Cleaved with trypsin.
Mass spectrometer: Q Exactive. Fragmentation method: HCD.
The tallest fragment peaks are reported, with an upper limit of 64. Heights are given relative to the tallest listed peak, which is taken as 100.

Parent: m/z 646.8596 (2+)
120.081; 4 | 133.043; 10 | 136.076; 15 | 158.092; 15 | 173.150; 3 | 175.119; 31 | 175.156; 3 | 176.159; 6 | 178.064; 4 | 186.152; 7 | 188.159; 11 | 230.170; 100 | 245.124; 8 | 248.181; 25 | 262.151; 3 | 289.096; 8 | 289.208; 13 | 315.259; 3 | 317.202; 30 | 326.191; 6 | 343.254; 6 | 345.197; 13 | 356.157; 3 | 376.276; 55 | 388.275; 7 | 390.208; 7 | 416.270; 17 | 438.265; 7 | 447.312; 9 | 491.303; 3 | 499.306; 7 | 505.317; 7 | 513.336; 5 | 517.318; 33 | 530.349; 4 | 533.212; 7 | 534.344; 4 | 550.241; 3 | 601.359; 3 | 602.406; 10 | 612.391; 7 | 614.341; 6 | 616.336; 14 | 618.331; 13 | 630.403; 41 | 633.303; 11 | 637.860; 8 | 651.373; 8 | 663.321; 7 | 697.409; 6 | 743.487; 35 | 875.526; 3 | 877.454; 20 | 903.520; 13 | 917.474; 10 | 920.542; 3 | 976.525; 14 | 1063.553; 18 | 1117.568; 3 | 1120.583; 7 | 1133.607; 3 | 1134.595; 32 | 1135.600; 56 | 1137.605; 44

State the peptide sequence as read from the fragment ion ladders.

At charge 2+, a precursor m/z of 646.8596 gives a neutral mass of 1291.705 Da.

Take water plus a proton (19.018) as the start and read the y series from the C-terminus:
y1 175.119: +156.101 = R
y2 262.151: +87.032 = S
y3 390.208: +128.057 = Q
y4 550.241: +160.033 = C(+57.02)
y5 663.321: +113.080 = L/I
y7 877.454: +214.133 = a gap, perhaps L/I + T
y8 976.525: +99.071 = V
Spacing between the final y ion and MH+: 316.19 = S with the terminal +229.16

In the b series, reading runs from the N-terminus and begins at a proton (1.007):
b1 317.202: +316.195 = S with the terminal +229.16
b2 416.270: +99.068 = V
b3 517.318: +101.048 = T
b4 630.403: +113.085 = L/I
b5 743.487: +113.084 = L/I
b6 903.520: +160.033 = C(+57.02)
Gap between the last b ion and the whole peptide (MH+, less water): 371.18 = a gap of unknown composition

Matched peptide: [TMT6plex]-SVTLLC[Carbamidomethyl]QSR. Calculated mass: 1291.712 Da. Note that the steps do not separate L from I.

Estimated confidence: 0.90
Interpreted peaks: 230.170 whole tag, 630.403 b4, 743.487 b5, 517.318 b3, 175.119 y1, 317.202 b1, 877.454 y7, 416.270 b2, 158.092 y1-17, 976.525 y8, 903.520 b6, 289.208 a1, 602.406 a4, 133.043 immonium C(cam), 245.124 y2-17, 637.860 p-18^2, 663.321 y5, 499.306 b3-18, 533.212 y4-17, 390.208 y3, 612.391 b4-18, 388.275 a2, 262.151 y2, 550.241 y4, 875.526 a6